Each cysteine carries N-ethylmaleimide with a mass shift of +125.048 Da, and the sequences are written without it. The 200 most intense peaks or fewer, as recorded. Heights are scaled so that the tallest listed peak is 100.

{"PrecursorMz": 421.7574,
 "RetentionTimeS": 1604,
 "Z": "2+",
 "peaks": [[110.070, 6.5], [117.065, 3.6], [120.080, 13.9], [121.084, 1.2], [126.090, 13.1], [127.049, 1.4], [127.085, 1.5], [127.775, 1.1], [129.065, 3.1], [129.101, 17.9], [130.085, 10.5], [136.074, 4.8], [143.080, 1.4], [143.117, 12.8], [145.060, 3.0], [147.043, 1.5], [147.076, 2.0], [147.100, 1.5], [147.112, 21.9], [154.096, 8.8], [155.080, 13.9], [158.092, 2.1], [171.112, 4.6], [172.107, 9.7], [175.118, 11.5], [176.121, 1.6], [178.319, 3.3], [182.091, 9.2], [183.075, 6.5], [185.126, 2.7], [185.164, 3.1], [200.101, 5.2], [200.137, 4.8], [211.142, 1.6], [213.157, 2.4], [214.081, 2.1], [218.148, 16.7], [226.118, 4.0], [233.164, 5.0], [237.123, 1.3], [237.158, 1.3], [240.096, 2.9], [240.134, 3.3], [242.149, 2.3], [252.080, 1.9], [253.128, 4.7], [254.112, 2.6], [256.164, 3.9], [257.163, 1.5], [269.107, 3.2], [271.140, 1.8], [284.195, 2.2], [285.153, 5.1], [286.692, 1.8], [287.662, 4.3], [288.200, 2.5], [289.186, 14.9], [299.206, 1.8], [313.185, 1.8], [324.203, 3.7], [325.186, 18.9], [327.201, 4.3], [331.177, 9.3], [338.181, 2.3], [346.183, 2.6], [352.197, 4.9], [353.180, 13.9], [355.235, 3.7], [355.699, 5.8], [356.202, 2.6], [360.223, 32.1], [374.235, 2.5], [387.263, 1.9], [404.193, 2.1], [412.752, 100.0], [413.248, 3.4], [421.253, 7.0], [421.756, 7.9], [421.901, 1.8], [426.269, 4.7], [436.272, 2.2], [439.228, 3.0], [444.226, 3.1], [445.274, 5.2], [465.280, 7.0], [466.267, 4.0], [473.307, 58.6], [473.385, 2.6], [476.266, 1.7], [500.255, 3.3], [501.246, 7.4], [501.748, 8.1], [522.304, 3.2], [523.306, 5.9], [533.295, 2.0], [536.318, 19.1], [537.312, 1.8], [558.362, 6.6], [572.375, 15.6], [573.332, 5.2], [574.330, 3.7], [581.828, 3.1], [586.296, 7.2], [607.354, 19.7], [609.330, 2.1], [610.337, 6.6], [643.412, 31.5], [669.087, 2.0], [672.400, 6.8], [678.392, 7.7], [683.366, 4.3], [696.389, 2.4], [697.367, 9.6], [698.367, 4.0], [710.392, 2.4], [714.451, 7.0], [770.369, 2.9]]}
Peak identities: y1 at 147.112 | y2 at 218.148 | y3 at 289.186 | y4 at 360.223 | y5 at 473.307 | y5^2 at 237.158 | y6 at 572.375 | y6^2 at 286.692 | y7 at 643.412 | y8 at 714.451 | b2 at 200.101 | b3 at 271.140 | y1-H2O at 129.101 | y1-NH3 at 130.085 | y2-H2O at 200.137 | b2-H2O at 182.091 | b2-NH3 at 183.075 | b3-H2O at 253.128 | b3-NH3 at 254.112 | b4-H2O at 352.197 | b4-NH3 at 353.180 | b5-H2O at 465.280 | b5-NH3 at 466.267 | b6-H2O at 536.318 | b7-H2O at 607.354 | b8-H2O at 678.392 | a2 at 172.107 | precursor-H2O^2 at 412.752 | precursor-NH3^2 at 413.248 | precursor^2 at 421.756 | int. AA at 143.080 | int. AV-CO at 143.117 | int. AV at 171.112 | int. LA at 185.126 | int. VL-CO at 185.164 | int. VL at 213.157 | int. AAV at 242.149 | int. LAA at 256.164 | int. AVL at 284.195 | int. LAAA at 327.201 | int. AAVL at 355.235
Suggested sequence: QAAVLAAAK, 99%
Modifications: none; Calculated mass: 841.5022 Da; Precursor mass error: -2.3 ppm; Intensity explained: 61%; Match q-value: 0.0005; Protein match: Lysosomal dipeptide transporter MFSD1 (FGENESH: predicted gene_18.104, A0A0K3CS72); Protein's organism: Rhodotorula toruloides; Residues whose order the peaks leave open: none

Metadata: The study's record names Yarrowia lipolytica and Rhodotorula toruloides. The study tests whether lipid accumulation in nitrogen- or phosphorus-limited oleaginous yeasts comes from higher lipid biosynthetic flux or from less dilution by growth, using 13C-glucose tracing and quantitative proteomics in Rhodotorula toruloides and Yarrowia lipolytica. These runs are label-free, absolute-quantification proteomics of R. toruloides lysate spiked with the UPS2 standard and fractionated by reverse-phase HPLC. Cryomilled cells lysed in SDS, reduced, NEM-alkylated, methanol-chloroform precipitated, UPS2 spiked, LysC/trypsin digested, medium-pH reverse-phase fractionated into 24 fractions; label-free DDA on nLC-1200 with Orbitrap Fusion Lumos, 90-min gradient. Sample conditions: strain: IFO0880; material: cells; method: label-free data-dependent acquisition, Orbitrap Fusion Lumos. Digested with trypsin. The peptide ions were fragmented by HCD.